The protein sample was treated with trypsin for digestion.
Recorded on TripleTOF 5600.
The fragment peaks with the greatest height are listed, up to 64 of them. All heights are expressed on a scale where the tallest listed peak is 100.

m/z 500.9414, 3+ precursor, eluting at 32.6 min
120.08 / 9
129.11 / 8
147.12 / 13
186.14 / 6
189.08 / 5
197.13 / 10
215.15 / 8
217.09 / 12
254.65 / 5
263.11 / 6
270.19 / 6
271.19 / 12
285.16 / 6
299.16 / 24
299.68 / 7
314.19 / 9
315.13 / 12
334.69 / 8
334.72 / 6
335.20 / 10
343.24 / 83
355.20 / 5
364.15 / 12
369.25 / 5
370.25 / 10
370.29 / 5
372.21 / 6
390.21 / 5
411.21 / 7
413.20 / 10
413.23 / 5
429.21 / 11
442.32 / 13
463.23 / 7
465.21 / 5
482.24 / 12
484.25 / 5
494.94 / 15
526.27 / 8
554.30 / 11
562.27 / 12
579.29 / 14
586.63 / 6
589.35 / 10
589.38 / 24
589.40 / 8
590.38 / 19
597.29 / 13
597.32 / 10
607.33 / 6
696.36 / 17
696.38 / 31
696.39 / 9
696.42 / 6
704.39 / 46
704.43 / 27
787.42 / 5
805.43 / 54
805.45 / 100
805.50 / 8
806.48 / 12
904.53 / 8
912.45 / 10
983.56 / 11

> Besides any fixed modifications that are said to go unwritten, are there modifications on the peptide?
None.

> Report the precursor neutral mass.
Computed: 1499.802 Da. Method: (m/z − 1.00728) × 3.

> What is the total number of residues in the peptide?
Length: 14 residues.

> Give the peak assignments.
y7+ (805.45); y3+ (343.24); y6+ (704.39); y5+ (589.38); b6++ (299.16); y5+ iso1 (590.38); b7+ (696.36); prec-H2O+++ (494.94); b6-H2O+ (579.29); y1+ (147.12); y4+ (442.32); b6+ (597.29); internal-TD (217.09); internal-QDA (315.13); b5-H2O+ (482.24); y9-H2O+ (983.56); b4+ (429.21); b9+ (912.45); internal-PVTD (413.20); internal-PV (197.13); b3+ (314.19); imm(F) (120.08); y8+ (904.53); y1-H2O+ (129.11); internal-VTDF (463.23); b4-H2O+ (411.21); b8-H2O++ (390.21); y7-H2O+ (787.42)

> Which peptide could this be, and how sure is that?
- GKQDAPVTDFVPVK (confidence 99%)

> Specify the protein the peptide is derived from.
Uncharacterized protein (Zm00014a_041653, A0A317Y513, Zea mays), residues 274 to 287 (shared; other genes: 1).